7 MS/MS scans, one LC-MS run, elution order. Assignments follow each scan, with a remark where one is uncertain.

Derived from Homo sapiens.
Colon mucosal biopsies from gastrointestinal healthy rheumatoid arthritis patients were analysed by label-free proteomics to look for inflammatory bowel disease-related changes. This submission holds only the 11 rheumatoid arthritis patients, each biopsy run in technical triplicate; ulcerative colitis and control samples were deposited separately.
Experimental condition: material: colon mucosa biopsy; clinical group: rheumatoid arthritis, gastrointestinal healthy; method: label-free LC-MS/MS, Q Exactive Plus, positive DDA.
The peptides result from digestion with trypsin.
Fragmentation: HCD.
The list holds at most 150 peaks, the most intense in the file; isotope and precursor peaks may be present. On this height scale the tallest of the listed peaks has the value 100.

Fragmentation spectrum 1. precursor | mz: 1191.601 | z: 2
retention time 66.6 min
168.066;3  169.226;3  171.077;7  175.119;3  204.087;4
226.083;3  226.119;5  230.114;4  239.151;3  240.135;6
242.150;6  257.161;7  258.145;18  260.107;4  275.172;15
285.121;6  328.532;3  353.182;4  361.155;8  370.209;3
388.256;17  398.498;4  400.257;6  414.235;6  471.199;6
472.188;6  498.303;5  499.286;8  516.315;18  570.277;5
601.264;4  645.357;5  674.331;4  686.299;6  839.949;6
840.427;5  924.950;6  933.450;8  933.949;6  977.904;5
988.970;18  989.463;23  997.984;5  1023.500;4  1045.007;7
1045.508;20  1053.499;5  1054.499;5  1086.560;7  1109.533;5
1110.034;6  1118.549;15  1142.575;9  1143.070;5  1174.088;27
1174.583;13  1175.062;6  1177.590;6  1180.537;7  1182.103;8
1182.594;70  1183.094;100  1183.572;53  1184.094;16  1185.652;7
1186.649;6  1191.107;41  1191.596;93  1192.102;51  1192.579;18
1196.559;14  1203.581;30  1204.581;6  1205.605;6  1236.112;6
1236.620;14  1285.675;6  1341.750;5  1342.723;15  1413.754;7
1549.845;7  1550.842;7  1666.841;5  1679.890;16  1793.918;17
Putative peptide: QTMQVDEHARPQTTLEQLQK at M+1
Match confidence: 0.90
Protein: 3-ketoacyl-CoA thiolase, mitochondrial (ACAA2, P42765); Measured neutral mass: 2381.187 Da (M+1 peak); Order not shown by the fragments: Q1-T2, Q4-V5, H8-A9, P11-L15, Q19-K20
Fragment ions: y2 275.172; y3 388.256; y4 516.315; y5 645.357; y10 1185.652; y11 1341.750; y13 1549.845; y14(2+) 839.949; y15 1793.918; b2 230.114; b3 361.155; b10 1196.559; b16(2+) 933.450; y2-18 257.161; y2-17 258.145; y4-18 498.303; y4-17 499.286; y19-17(2+) 1118.549; b4-18 471.199; b4-17 472.188; b5-18 570.277; b17-17(2+) 988.970; b18-18(2+) 1045.007; b18-17(2+) 1045.508; b19-17(2+) 1109.533; precursor-18(2+) 1182.103; precursor-17(2+) 1182.594; precursor(2+) 1191.107; internal PQ 226.119; internal QL 242.150; internal MQ 260.107; internal QLQ 370.209; b16(2+) isotope 933.949; b17-17(2+) isotope 989.463; b19-17(2+) isotope 1110.034; precursor-17(2+) isotope 1183.094; y10 isotope 1186.649; y13 isotope 1550.842

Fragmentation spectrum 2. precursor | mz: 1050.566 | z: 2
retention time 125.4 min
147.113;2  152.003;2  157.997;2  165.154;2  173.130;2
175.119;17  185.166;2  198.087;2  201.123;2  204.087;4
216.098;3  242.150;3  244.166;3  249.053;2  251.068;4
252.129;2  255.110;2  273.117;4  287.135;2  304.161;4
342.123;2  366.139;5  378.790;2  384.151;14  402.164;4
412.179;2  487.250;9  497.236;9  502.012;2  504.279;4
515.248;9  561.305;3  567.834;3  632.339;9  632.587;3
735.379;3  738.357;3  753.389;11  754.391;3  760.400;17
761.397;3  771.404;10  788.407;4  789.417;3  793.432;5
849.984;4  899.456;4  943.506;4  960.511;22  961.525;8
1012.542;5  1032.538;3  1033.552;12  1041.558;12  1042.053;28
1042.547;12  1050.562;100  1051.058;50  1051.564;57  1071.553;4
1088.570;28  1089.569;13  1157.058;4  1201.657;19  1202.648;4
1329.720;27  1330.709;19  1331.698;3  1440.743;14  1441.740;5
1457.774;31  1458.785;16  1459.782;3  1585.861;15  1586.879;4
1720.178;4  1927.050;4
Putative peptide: EGSQLKQQIQSIQQSIER
Match confidence: 0.90
Protein: NHP2-like protein 1 (SNU13, P55769); Measured neutral mass: 2099.117 Da; Order not shown by the fragments: E1-Q4, S11-I12, S15-I16
Fragment ions: y1 175.119; y2 304.161; y4 504.279; y5 632.339; y6 760.400; y8 960.511; y9 1088.570; y10 1201.657; y11 1329.720; y12 1457.774; y13 1585.861; y13(2+) 793.432; y14(2+) 849.984; b4 402.164; b5 515.248; b7 771.404; b8 899.456; b9 1012.542; y2-17 287.135; y4-17 487.250; y9-17 1071.553; y12-17 1440.743; b4-18 384.151; b5-18 497.236; b7-18 753.389; precursor-18(2+) 1041.558; precursor-17(2+) 1042.053; precursor(2+) 1050.562; internal SI-28 173.130; internal SQ-18 198.087; internal SI 201.123; internal SQ 216.098; internal QL 242.150; internal GSQ-18 255.110; internal GSQ 273.117; b7-18 isotope 754.391; y6 isotope 761.397; precursor-17(2+) isotope 1042.547; precursor(2+) isotope 1051.058; precursor(2+) 2nd isotope 1051.564; y9 isotope 1089.569; y12-17 isotope 1441.740; y12 isotope 1458.785; y12 2nd isotope 1459.782

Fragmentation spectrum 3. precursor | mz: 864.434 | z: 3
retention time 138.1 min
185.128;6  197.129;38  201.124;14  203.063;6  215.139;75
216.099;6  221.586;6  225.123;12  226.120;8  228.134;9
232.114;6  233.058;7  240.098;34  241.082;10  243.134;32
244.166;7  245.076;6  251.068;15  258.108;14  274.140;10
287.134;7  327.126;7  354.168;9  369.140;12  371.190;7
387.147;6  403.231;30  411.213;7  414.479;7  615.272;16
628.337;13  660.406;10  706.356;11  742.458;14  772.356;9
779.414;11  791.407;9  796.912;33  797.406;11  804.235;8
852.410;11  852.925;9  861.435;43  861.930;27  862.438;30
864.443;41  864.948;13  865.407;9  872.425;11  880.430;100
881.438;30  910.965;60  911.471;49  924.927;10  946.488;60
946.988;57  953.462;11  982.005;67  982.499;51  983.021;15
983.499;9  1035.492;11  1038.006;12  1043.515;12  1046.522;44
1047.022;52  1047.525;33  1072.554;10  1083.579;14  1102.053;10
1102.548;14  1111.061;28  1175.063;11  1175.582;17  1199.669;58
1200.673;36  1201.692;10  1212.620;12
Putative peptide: EIEQEAAVELSQLRDPQHDLDR
Match confidence: 0.90
Measured neutral mass: 2590.280 Da; Order not shown by the fragments: E1-I2, E3-Q4, L10-D15, P16-D19, L20-R22
Fragment ions: y3 403.231; y7 880.430; y13(2+) 796.912; y14(2+) 861.435; y15(2+) 910.965; y16(2+) 946.488; y17(2+) 982.005; y18(2+) 1046.522; b2 243.134; y14-17(2+) 852.925; y18-17(2+) 1038.006; b2-18 225.123; b3-18 354.168; b8-18 852.410; a2 215.139; internal LS 201.124; internal SQ 216.099; internal PQ 226.120; internal EQ-18 240.098; internal EQ 258.108; y14(2+) isotope 861.930; y14(2+) 2nd isotope 862.438; y7 isotope 881.438; y15(2+) isotope 911.471; y16(2+) isotope 946.988; y17(2+) isotope 982.499; y18(2+) isotope 1047.022; y18(2+) 2nd isotope 1047.525

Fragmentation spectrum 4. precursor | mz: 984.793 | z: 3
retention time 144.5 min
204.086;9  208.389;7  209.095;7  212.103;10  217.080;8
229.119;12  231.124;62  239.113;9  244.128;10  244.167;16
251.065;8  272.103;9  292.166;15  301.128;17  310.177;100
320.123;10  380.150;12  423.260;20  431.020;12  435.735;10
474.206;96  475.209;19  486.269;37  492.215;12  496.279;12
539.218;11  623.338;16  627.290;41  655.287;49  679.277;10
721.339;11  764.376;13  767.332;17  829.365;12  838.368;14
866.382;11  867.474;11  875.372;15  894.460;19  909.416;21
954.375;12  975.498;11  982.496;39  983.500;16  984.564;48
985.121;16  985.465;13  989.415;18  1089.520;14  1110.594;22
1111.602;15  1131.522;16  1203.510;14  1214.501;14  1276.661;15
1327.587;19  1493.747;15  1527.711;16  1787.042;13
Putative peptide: [Gln->pyro-Glu]-QDKHYGYNSYSVSNSEKDIMAEIYK
Match confidence: 0.90
Protein: Cathepsin B (CTSB, P07858); Measured neutral mass: 2951.357 Da; Order not shown by the fragments: Q1-H4, G6-Y7, S9-V12, S13-E16, I19-M20, A21-E22, Y24-K25
Fragment ions: y2 310.177; y3 423.260; y5 623.338; y7 867.474; y8 982.496; y9 1110.594; y13(2+) 764.376; b4 492.215; b5 655.287; b7 875.372; b8 989.415; y2-18 292.166; b4-18 474.206; a5 627.290; internal DI 229.119; b4-18 isotope 475.209; y8 isotope 983.500; y9 isotope 1111.602

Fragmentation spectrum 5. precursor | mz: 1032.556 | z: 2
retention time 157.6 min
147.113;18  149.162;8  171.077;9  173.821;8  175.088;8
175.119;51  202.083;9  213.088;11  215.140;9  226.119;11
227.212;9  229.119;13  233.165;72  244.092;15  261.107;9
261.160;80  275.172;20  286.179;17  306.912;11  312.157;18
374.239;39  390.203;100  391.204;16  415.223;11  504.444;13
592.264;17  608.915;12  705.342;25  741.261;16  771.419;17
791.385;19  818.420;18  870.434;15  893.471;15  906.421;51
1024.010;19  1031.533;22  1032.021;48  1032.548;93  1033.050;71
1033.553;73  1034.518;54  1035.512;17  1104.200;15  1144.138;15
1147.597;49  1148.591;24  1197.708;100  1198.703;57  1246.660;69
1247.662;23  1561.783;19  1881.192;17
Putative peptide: LFEISDIVIKDSNTDVGAK
Match confidence: 0.90
Protein: Phenylalanine--tRNA ligase beta subunit (FARSB, Q9NSD9); Measured neutral mass: 2063.097 Da; Order not shown by the fragments: L1-F2, S5-D6, S12-D15, G17-A18
Fragment ions: y1 147.113; y3 275.172; y4 374.239; y8 791.385; y9 906.421; y10 1034.518; y11 1147.597; y12 1246.660; y15 1561.783; b2 261.160; b3 390.203; b6 705.342; b7 818.420; y17-18(2+) 893.471; a2 233.165; precursor(2+) 1032.548; internal SN 202.083; internal DI 229.119; b3 isotope 391.204; precursor(2+) isotope 1033.050; precursor(2+) 2nd isotope 1033.553; y10 isotope 1035.512; y11 isotope 1148.591; y12 isotope 1247.662

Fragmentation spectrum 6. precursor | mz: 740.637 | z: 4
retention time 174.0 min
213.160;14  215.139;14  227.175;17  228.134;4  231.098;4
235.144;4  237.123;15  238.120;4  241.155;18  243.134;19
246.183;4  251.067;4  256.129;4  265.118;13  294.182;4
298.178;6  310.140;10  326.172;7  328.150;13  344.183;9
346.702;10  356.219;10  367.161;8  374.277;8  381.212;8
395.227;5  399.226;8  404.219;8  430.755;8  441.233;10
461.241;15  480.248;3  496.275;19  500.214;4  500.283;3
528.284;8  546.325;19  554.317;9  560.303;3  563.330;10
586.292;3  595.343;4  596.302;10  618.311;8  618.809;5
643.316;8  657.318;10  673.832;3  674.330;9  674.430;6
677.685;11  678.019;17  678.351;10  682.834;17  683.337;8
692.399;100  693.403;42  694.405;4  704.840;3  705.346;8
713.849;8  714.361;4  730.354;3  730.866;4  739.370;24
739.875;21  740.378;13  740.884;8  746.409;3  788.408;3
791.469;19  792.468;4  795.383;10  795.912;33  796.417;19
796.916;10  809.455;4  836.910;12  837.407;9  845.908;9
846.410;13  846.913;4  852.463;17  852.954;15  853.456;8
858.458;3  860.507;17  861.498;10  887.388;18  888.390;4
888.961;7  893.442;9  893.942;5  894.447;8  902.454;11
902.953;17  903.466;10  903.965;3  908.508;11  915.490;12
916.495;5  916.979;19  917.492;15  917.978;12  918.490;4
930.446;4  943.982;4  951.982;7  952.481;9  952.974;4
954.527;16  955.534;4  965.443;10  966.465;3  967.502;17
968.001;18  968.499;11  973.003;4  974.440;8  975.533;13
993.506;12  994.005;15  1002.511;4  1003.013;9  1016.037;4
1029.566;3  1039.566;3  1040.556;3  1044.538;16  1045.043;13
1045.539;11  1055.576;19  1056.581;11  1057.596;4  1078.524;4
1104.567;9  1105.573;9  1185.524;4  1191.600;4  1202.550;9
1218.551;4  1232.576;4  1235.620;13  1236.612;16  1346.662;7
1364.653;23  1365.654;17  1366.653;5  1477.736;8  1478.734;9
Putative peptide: [Acetyl]-ISQLTRMGPTELLIEMEDWKGDKVK
Match confidence: 0.98
Protein: Fibrinogen beta chain (FGB, P02675); Measured neutral mass: 2958.519 Da; Order not shown by the fragments: I1-S2, Q3-M7, G21-D22, V24-K25
Fragment ions: y2 246.183; y3 374.277; y5 546.325; y6 674.430; y7 860.507; y7(2+) 430.755; y8 975.533; y9 1104.567; y10 1235.620; y10(2+) 618.311; y11 1364.653; y11(2+) 682.834; y12 1477.736; y13(2+) 795.912; y14(2+) 852.463; y15(2+) 916.979; y16(2+) 967.502; y17(2+) 1016.037; y17(3+) 677.685; y18(2+) 1044.538; b2 243.134; y11-18 1346.662; y11-18(2+) 673.832; y11-17(2+) 674.330; y12-18(2+) 730.354; y12-17(2+) 730.866; a2 215.139; internal GPT-18 238.120; internal GPT 256.129; internal PTE-18 310.140; internal TEL-18 326.172; internal PTE 328.150; internal TEL 344.183; internal ELL 356.219; internal PTEL 441.233; internal PTELL 554.317; y10(2+) isotope 618.809; y17(3+) isotope 678.019; y17(3+) 2nd isotope 678.351; y11(2+) isotope 683.337; y13(2+) isotope 796.417; y13(2+) 2nd isotope 796.916; y16(2+) isotope 968.001; y16(2+) 2nd isotope 968.499; y18(2+) isotope 1045.043; y18(2+) 2nd isotope 1045.539; y9 isotope 1105.573; y11 isotope 1365.654; y11 2nd isotope 1366.653; y12 isotope 1478.734

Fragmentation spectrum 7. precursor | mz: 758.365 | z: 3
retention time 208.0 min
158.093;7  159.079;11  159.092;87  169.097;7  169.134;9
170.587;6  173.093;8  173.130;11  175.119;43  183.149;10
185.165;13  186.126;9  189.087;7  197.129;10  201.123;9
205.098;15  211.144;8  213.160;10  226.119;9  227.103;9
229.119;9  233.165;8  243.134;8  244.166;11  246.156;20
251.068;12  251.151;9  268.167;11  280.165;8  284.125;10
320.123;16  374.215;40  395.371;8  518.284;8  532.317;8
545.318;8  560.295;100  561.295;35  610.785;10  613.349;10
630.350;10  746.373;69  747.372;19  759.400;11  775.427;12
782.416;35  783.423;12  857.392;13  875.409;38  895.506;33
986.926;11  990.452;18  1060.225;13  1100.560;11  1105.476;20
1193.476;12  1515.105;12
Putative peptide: FGDILHVINASDDEWWQAR at M+1
Match confidence: 0.80
Not ruled out: FGDILHVIN[Deamidated]ASDDEWWQAR (0.10)
Protein: Disks large homolog 1 (DLG1, Q12959); Measured neutral mass: 2272.073 Da (M+1 peak)
Fragment ions (top candidate): y1 175.119; y2 246.156; y3 374.215; y4 560.295; y5 746.373; y6 875.409; y7 990.452; y8 1105.476; b2 205.098; b3 320.123; b7 782.416; b8 895.506; y1-17 158.093; y6-18 857.392; internal VI-28 185.165; internal DI-28 201.123; internal VI 213.160; internal DI 229.119; internal LH 251.151; immonium W 159.092; y4 isotope 561.295; y5 isotope 747.372; b7 isotope 783.423